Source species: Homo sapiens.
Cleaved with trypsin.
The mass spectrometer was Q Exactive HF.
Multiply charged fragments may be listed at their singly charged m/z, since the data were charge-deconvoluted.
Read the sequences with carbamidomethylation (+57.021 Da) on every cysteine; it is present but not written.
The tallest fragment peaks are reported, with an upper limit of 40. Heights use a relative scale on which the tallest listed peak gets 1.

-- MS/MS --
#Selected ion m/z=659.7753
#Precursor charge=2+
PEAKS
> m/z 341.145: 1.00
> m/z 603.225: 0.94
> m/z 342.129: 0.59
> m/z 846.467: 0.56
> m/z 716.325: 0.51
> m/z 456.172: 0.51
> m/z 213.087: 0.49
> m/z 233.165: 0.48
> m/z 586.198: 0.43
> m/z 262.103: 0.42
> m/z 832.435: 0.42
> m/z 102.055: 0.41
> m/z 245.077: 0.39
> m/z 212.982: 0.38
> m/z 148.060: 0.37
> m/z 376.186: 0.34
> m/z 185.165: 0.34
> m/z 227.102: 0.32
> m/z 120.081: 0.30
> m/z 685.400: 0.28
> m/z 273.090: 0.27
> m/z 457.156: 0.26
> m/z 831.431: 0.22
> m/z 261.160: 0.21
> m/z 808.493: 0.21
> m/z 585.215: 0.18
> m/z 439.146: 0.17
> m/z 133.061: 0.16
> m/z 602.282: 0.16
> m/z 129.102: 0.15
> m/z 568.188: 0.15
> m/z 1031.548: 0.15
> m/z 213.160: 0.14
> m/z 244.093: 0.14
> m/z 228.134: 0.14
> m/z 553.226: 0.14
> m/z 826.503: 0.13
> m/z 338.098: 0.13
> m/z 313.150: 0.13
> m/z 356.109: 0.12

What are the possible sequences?
#1 IFDPQ(deam)NPDENE - very likely, 85%
#2 IFDPQN(deam)PDENE - long shot, 10%
Localization is not certain.

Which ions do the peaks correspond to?
102.055  Imm-E
120.081  Imm-F
148.060  y1+
233.165  a2+
244.093  y2-H2O+
245.077  y2-NH3+
261.160  b2+
262.103  y2+
341.145  PQ(deam)N internal
342.129  DPQ(deam) internal
376.186  b3+
456.172  DPQ(deam)N internal
553.226  PQ(deam)NPD internal
585.215  y5-H2O+
586.198  y5-NH3+
602.282  b5+
603.225  y5+
716.325  b6+

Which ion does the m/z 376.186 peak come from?
The signal at m/z 376.186 corresponds to b3+, namely the first 3 residues (IFD), charge 1+.

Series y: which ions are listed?
y1, y2 and y5.

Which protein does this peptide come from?
Crk-like protein (CRKL, P46109), residues 293 to 303.

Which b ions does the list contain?
b2, b3, b5 and b6.